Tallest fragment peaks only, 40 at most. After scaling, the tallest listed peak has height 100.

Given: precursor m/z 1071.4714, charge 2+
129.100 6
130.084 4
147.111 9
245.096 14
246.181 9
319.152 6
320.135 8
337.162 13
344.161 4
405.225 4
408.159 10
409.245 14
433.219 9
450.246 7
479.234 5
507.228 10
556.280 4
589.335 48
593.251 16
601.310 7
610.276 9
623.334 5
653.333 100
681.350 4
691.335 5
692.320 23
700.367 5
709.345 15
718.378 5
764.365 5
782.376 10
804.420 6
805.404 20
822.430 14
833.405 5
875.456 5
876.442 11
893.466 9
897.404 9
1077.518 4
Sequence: QAHLC[Carbamidomethyl]VLASNC[Trioxidation]DEPM[Oxidation]YVK
Match probability: 0.90
Calculated mass: 2140.9228 Da; Matched intensity: 93%; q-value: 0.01; Protein's organism: Homo sapiens; Residues the ladder does not order: Q1-H3, S9-C11
Interpreted peaks: 147.111 (y1), 246.181 (y2), 409.245 (y3), 556.280 (y4), 653.333 (y5), 782.376 (y6), 897.404 (y7), 337.162 (b3), 450.246 (b4), 610.276 (b5), 709.345 (b6), 822.430 (b7), 893.466 (b8), 130.084 (y1-NH3), 589.335 (y5-CH4SO), 718.378 (y6-CH4SO), 764.365 (y6-H2O), 833.405 (y7-CH4SO), 319.152 (b3-H2O), 320.135 (b3-NH3), 433.219 (b4-NH3), 593.251 (b5-NH3), 691.335 (b6-H2O), 692.320 (b6-NH3), 804.420 (b7-H2O), 805.404 (b7-NH3), 875.456 (b8-H2O), 876.442 (b8-NH3), 1077.518 (b10-NH3), 681.350 (a6), 245.096 (int PM[Oxidation]), 408.159 (int PM[Oxidation]Y), 507.228 (int PM[Oxidation]YV)

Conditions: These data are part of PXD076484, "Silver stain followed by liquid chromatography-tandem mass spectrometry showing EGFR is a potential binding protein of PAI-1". The sample was taken from Homo sapiens. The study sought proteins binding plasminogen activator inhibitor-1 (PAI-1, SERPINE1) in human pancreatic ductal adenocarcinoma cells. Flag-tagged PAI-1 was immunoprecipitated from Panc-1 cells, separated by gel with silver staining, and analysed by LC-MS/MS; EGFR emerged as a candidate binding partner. Experimental condition: strain: Panc-1; material: pancreatic ductal adenocarcinoma cells; treatment: pull-down with bait Flag-PAI-1; extract: anti-Flag immunoprecipitate. Proteins were proteolysed with trypsin. Instrument and fragmentation method: Q Exactive Plus, HCD.